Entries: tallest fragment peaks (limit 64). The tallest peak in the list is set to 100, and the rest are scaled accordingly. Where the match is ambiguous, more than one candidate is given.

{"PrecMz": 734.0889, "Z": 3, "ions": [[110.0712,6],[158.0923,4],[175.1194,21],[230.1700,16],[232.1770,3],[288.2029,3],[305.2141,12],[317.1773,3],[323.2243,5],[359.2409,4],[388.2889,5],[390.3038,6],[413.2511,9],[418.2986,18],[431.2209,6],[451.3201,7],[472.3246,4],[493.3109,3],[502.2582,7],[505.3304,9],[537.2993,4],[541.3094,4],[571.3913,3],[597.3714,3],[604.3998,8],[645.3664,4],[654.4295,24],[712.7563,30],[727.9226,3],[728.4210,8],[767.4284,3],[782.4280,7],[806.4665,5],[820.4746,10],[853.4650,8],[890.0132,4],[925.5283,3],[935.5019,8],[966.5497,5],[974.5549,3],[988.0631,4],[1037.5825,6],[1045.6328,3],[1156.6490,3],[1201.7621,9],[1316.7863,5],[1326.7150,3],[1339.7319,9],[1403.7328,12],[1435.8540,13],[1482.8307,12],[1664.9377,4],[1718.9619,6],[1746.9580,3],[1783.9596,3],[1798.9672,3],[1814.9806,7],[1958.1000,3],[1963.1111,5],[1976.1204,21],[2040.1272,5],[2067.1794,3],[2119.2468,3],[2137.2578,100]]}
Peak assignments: 158.0923 (y1-17) | 175.1194 (y1) | 288.2029 (y2) | 305.2141 (whole tag) | 359.2409 (y3) | 390.3038 (a1) | 418.2986 (b1) | 472.3246 (y4) | 505.3304 (b2) | 571.3913 (y5) | 604.3998 (b3) | 654.4295 (y6-64) | 712.7563 (precursor-64^3+) | 820.4746 (b5) | 935.5019 (b6) | 1201.7621 (y8-64) | 1316.7863 (y9-64) | 1482.8307 (b8) | 1664.9377 (b10-64) | 1718.9619 (y13-64)
Top candidate: (tmtpro)-LSVTDDK(tmtpro)DM(ox)VLALR [99%]
Elemental formula: C83[13C]14H168N20[15N]4O30S
Calculated mass: 2199.2430 Da
Intensity explained: 37%
Backbone bonds with an ion: 11 of 13
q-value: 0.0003
Organism: Mus musculus
Measured neutral mass: 2199.245 Da

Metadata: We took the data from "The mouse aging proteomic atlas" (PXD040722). The analysed material came from Mus musculus. Enzymatic digestion was performed using trypsin. Instrument for these spectra: Orbitrap Fusion Lumos.